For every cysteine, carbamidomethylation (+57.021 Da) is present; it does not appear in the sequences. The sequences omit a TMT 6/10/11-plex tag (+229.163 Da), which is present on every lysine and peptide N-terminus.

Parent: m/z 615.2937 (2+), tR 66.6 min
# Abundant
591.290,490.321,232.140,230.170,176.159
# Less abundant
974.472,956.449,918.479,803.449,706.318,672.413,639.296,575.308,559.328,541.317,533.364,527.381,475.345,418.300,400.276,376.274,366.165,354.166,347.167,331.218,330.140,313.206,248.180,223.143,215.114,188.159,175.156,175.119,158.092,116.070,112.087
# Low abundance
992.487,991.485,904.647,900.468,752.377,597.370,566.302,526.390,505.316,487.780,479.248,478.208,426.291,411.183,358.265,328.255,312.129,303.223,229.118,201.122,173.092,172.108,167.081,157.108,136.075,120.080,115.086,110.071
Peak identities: 175.119 [y1], 232.140 [y2], 347.167 [y3], 478.208 [y4], 591.290 [y5], 706.318 [y6], 411.183 [b1], 639.296 [b3], 752.377 [b4], 157.108 [y1-H2O], 158.092 [y1-NH3], 215.114 [y2-NH3], 330.140 [y3-NH3], 426.291 [b2-H3PO4], 541.317 [b3-H3PO4], 900.468 [b6-H3PO4], 566.302 [prec-H3PO4++], 112.087 [immonium R-NH3], 230.170 [whole tag]
First choice: T[Phospho]LDIMDGR
Confidence: 99%
Other contenders: none
Modifications: phosphorylation on T1
Molecular formula: C45[13C]4H86N12[15N]O19PS
Monoisotopic mass: 1228.5726 Da
Bonds covered: 7 of 7
Protein: Protein furry homolog-like (FRYL, O94915)
Protein positions: 1959-1966
Observed mass: 1228.573 Da
Order not shown by the fragments: none

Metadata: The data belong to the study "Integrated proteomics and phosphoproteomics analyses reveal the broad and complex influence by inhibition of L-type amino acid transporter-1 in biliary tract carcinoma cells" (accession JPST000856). Sampled organism(s): Homo sapiens. Conditions of this sample: strain: KKU-100; material: biliary tract cancer cells; extract: IMAC phosphopeptide enrichment. Proteins were digested with trypsin. Spectra were acquired on Q Exactive.